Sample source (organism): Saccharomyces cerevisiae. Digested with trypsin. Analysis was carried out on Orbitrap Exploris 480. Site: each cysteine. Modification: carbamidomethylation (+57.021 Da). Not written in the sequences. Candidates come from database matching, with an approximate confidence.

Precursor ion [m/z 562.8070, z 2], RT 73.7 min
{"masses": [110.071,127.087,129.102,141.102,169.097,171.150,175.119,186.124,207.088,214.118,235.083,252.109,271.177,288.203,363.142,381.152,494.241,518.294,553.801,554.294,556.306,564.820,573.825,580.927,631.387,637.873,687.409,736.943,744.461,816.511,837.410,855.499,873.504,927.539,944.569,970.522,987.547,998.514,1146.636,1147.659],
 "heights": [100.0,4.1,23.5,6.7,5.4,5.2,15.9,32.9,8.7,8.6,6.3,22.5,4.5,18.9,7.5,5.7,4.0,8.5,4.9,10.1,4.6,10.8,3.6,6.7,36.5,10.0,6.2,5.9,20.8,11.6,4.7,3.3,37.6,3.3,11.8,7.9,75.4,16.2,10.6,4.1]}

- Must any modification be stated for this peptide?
  None.

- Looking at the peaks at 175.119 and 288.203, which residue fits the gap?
  A difference of 113.084 is observed; it matches leucine or isoleucine (L/I), residue mass 113.084.

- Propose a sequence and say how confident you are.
  HNELLTEIR (prob. 0.99)

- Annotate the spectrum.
  imm H (110.071), y1 (175.119), b2-NH3 (235.083), b2 (252.109), y2-NH3 (271.177), y2 (288.203), b3-H2O (363.142), b3 (381.152), b4 (494.241), y4 (518.294), precursor-H2O²⁺ (553.801), precursor-NH3²⁺ (554.294), y6 (744.461), b7 (837.410), y7-H2O (855.499), y7 (873.504), y8-NH3 (970.522), y8 (987.547)

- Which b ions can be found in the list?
  b2, b3, b4 and b7.